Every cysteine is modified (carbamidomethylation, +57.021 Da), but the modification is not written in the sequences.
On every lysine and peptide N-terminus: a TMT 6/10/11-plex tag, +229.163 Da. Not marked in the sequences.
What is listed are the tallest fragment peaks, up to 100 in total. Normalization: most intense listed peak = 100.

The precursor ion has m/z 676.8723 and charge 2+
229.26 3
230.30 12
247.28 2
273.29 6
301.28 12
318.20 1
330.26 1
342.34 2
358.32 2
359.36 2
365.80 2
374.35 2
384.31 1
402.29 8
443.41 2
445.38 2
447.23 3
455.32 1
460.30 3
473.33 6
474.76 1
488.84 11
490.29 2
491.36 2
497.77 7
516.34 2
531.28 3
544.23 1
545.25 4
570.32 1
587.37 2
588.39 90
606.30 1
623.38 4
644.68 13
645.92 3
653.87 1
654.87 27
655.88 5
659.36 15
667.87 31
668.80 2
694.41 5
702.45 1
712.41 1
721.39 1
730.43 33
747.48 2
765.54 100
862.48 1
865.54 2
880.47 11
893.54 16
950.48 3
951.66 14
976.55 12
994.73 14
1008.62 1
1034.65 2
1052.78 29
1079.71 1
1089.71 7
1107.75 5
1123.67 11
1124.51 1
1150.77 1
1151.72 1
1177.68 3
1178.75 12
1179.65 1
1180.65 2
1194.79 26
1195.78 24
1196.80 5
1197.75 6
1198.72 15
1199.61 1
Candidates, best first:
1. ATADAAYTIAR (very high)
Elemental formula: C56[13C]4H98N15[15N]O19 | Theoretical neutral mass: 1351.7299 Da | Bonds covered: 10 of 10 | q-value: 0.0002 | Protein's organism: Paratrimastix pyriformis | Stretches of unproven order: none
Ion assignments: 229.26 [y2-NH3], 273.29 [a1], 301.28 [b1], 374.35 [a2], 402.29 [b2], 460.30 [y4], 473.33 [b3], 588.39 [b4], 623.38 [y5], 659.36 [b5], 667.87 [precursor-H2O^2], 694.41 [y6], 730.43 [b6], 765.54 [y7], 880.47 [y8], 893.54 [b7], 951.66 [y9], 976.55 [b8-H2O], 994.73 [b8], 1052.78 [y10], 1089.71 [b9-H2O], 1107.75 [b9], 1178.75 [b10], 1179.65 [b10+i]

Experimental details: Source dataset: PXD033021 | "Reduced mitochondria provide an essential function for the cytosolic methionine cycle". Biological source: Paratrimastix pyriformis. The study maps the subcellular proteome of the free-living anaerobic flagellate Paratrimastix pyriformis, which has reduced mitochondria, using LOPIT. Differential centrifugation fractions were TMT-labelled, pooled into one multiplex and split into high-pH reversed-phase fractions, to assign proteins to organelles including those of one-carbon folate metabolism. Experimental condition: material: cells; tmt channels: differential centrifugation subcellular fractions (LOPIT). Digest: trypsin. Instrument used: Orbitrap Fusion. Fragmentation used: CID. Fragment tolerance: 0.5 m/z.